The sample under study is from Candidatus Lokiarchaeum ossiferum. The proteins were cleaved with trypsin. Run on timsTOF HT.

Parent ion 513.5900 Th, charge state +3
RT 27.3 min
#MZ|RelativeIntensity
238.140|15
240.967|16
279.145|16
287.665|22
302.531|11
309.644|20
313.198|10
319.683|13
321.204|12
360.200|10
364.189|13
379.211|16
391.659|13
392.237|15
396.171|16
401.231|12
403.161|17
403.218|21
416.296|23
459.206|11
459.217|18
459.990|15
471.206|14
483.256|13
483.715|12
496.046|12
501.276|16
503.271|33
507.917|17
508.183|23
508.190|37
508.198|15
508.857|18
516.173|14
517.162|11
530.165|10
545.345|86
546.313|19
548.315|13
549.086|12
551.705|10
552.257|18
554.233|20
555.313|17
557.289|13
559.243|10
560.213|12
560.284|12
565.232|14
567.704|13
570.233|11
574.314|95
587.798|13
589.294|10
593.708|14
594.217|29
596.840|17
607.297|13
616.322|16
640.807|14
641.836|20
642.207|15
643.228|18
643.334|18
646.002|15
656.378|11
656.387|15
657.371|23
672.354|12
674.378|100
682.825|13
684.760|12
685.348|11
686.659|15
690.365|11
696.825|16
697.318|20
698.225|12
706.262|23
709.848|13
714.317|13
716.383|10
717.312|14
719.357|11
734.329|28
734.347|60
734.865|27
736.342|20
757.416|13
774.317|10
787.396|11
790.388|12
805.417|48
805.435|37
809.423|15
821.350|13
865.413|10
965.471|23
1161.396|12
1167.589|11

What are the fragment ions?
279.15 b5-NH3^2; 403.22 y6^2; 416.30 y3; 503.27 b4; 507.92 parent-NH3^3; 545.35 y4; 546.31 a5; 557.29 b5-NH3; 574.31 b5; 656.38 y5-H2O; 674.38 y5; 696.83 b11^2; 717.31 b6-NH3; 734.35 b6; 805.42 y6; 965.47 y7

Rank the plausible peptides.
- ARFQAC(cam)MEEIRK - 0.99

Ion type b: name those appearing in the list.
b4, b5, b6 and b11.